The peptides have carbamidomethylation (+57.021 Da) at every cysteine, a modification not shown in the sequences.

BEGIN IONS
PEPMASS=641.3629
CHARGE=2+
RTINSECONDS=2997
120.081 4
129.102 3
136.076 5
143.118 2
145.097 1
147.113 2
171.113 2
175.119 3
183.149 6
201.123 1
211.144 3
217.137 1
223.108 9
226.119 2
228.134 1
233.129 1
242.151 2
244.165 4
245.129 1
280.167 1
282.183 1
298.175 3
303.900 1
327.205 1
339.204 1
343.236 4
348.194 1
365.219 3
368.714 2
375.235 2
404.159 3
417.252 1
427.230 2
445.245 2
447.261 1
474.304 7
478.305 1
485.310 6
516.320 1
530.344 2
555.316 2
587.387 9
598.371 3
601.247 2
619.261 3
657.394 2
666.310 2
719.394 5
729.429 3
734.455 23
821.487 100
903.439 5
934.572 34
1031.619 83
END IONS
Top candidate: SYPLSFIVLSR
Reliability: 0.99
Elemental formula: C61H96N14O16
Monoisotopic mass: 1280.7129 Da
Precursor error: -1.3 ppm
Share of listed intensity explained: 80%
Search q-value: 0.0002
Neutral mass: 1280.711 Da
Order not shown by the fragments: S1-Y2, L9-S10
Peak annotations:
175.12 → y1 +R
375.24 → y3 +LS
474.30 → y4 +V
587.39 → y5 +I
734.46 → y6 +F
821.49 → y7 +S
934.57 → y8 +L
1031.62 → y9 +P
516.32 → y9^2
223.11 → a2
183.15 → int PL-CO
201.12 → int LS
211.14 → int PL
280.17 → int PLS-H2O
298.18 → int PLS
348.19 → int LSF
445.25 → int PLSF
447.26 → int SFIV
657.39 → int PLSFIV
120.08 → immonium F
136.08 → immonium Y

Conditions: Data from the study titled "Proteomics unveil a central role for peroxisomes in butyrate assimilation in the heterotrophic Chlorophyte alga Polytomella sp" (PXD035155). Organism(s): Polytomella sp. SAG 198.80. The digesting enzyme was trypsin. Acquisition was done on Q Exactive HF.